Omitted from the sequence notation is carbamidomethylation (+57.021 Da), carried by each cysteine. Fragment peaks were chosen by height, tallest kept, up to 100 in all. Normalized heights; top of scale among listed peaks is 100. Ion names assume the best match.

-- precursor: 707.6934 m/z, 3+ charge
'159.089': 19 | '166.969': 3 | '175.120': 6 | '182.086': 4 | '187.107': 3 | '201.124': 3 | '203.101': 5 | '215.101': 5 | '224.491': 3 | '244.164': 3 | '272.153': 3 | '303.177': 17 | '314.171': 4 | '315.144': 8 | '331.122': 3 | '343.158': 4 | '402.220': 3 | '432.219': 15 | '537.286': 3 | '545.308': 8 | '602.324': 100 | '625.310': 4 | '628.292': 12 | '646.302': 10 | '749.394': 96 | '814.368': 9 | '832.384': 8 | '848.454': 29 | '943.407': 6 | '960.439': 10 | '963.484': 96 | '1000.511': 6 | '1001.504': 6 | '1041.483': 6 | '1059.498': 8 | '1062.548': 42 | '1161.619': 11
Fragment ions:
| m/z | ion |
|---|---|
| 602.32 | y6 |
| 963.48 | y9 |
| 749.39 | y7 |
| 1062.55 | y10 |
| 848.45 | y8 |
| 159.09 | imm W |
| 303.18 | y3 |
| 432.22 | y4 |
| 628.29 | b6-H2O |
| 1161.62 | y11 |
| 960.44 | b8 |
| 646.30 | b6 |
| 814.37 | b7-H2O |
| 1059.50 | b9 |
| 315.14 | int(WQ) |
| 545.31 | y5 |
| 832.38 | b7 |
| 1041.48 | b9-H2O |
| 175.12 | y1 |
| 943.41 | b8-NH3 |
| 1001.50 | y18-H2O^2 |
| 203.10 | b2 |
| 215.10 | int(VD) |
| 314.17 | int(VVD) |
| 343.16 | int(NDL) |
| 331.12 | int(TND) |
| 187.11 | int(VD-CO) |
Best candidate: TTTNDLWQVVDVFGIEGAR
Conf.: confident
Mods: none | Theoretical neutral mass: 2120.0538 Da | Explained intensity: 94% | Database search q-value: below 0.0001 | From protein: DNA-directed RNA polymerase subunit (SMACR_05005, A0A8S9A4X7) | Order not shown by the fragments: T3-L6, G17-A18

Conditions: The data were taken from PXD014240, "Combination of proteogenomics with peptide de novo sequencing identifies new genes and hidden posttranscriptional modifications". Sample source (organism): Sordaria macrospora. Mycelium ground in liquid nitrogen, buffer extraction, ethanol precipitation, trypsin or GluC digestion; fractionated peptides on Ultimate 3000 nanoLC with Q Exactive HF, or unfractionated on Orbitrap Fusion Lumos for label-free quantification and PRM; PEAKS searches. Sample conditions: strain: R19027 (wild type); genotype: wild type; genome: PRJNA391581; material: mycelium; time: 7 days; medium: BMM liquid medium; method: trypsin digestion, pH 8. Enzyme: trypsin.